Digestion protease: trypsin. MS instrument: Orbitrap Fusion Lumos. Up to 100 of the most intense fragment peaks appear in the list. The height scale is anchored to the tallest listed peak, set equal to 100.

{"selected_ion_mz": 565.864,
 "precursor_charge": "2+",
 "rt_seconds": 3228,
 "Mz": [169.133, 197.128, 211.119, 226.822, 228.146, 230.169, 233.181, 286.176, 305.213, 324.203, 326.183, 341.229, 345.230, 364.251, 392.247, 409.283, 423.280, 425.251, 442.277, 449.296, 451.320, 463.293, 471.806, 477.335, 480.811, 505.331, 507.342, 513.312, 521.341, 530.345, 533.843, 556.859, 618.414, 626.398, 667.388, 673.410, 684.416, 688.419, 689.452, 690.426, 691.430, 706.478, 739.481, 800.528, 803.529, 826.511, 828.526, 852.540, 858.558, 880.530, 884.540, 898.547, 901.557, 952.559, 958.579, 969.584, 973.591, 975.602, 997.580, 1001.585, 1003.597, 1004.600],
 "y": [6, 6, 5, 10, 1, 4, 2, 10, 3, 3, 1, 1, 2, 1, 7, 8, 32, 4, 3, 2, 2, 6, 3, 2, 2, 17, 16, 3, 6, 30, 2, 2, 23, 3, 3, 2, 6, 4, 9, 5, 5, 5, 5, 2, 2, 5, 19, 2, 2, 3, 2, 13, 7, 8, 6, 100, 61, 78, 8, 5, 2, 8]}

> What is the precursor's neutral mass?
1129.713 Da, the result of (m/z minus 1.00728) times 2.

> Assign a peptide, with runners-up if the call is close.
{"(+304.21)-SIIARPVA": 0.99}

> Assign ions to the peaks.
286.176: y3 | 305.213: cleaved tag | 341.229: int IAR | 364.251: a1 | 392.247: b1 | 423.280: b5^2 | 425.251: y4-NH3 | 442.277: y4 | 463.293: b6-NH3^2 | 471.806: b6^2 | 477.335: a2 | 505.331: b2 | 513.312: y5 | 521.341: b7^2 | 556.859: precursor-H2O^2 | 618.414: b3 | 626.398: y6 | 689.452: b4 | 739.481: y7 | 828.526: b5-NH3